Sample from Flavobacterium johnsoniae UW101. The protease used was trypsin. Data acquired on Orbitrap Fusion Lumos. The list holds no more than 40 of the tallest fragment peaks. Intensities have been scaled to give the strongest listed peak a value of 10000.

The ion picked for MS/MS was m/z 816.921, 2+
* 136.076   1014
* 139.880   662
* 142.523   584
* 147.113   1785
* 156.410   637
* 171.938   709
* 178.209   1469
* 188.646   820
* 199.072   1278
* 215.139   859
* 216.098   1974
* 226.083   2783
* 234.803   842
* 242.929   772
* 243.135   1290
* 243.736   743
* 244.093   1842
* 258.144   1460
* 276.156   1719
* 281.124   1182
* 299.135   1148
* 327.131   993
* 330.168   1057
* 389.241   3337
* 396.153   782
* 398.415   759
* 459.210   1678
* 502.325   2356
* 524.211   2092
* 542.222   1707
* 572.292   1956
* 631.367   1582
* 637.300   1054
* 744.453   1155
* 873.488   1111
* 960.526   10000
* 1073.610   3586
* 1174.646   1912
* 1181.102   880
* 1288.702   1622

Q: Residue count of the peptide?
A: The peptide has 14 residues.

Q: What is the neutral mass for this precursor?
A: (m/z − 1.00728) × 2 = 1631.827 Da.

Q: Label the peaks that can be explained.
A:
y1	147.113
int TI	215.139
a2	216.098
b2-H2O	226.083
int EI	243.135
b2	244.093
y2-H2O	258.144
y2	276.156
b3-H2O	327.131
int ISE	330.168
y3	389.241
int SEIE	459.210
y4	502.325
b5-H2O	542.222
y5	631.367
y6	744.453
y7	873.488
y8	960.526
y9	1073.610
y11	1288.702

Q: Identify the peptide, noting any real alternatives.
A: ENTNTISEIEILEK
Reliability: almost certain, 99%
Other contenders: nothing close

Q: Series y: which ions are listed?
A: y1, y2, y3, y4, y5, y6, y7, y8, y9 and y11.